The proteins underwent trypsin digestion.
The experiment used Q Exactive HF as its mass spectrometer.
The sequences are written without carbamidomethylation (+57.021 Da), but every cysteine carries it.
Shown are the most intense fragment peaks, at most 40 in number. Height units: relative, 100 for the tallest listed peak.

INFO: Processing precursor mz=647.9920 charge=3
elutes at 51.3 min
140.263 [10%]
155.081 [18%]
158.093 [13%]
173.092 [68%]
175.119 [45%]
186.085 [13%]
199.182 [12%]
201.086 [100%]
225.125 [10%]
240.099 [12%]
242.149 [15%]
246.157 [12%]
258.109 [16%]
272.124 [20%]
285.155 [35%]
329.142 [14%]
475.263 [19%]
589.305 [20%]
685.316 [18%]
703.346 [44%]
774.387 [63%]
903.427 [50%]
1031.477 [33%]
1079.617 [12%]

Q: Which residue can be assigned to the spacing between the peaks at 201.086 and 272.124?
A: Peak-to-peak difference 71.038; matches alanine (A), residue mass 71.037.

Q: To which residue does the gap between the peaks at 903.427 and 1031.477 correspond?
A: With a residue mass of 128.059, glutamine (Q) matches the gap of 128.050.

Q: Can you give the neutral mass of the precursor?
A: (m/z − 1.00728) × 3 = 1940.954 Da.

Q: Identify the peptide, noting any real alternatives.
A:
1. AEAEQGVLLQEANNTQAR: 0.99

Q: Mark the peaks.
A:
175.119 → y1
246.157 → y2
475.263 → y4
589.305 → y5
703.346 → y6
774.387 → y7
903.427 → y8
1031.477 → y9
201.086 → b2
272.124 → b3
685.316 → b7
158.093 → y1-17
173.092 → a2
186.085 → internal QG
240.099 → internal EQ-18
242.149 → internal LQ
258.109 → internal EQ
285.155 → internal QGV